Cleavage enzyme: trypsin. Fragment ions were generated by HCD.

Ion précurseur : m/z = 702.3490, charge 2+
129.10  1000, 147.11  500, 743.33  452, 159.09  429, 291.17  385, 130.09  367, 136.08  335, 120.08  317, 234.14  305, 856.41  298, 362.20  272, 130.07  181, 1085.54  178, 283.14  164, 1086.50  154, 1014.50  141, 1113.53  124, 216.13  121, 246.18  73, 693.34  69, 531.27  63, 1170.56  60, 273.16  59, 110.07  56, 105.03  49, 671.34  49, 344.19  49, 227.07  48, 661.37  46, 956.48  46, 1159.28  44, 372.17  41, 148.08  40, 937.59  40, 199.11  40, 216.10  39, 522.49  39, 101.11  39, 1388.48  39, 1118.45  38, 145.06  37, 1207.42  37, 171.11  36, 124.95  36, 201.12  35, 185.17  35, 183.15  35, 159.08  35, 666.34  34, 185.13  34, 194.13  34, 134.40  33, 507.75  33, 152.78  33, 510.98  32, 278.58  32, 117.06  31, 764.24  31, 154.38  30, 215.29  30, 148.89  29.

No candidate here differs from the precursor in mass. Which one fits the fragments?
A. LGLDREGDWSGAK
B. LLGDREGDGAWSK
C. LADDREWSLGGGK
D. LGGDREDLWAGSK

The answer is D.

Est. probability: 99%
Annotated peaks:
ion	m/z
y1-H2O+	129.10
y1+	147.11
b7+	743.33
imm. W	159.09
y3+	291.17
y1-NH3+	130.09
y2+	234.14
b8+	856.41
y4+	362.20
a10+	1085.54
b10+	1113.53
y2-H2O+	216.13
precursor-H2O++	693.34
y9++	531.27
b11+	1170.56
y3-H2O+	273.16
y4-H2O+	344.19
y6+	661.37
b7++	372.17
int AGS	216.10
imm. K	101.11
int GS	145.06
b2+	171.11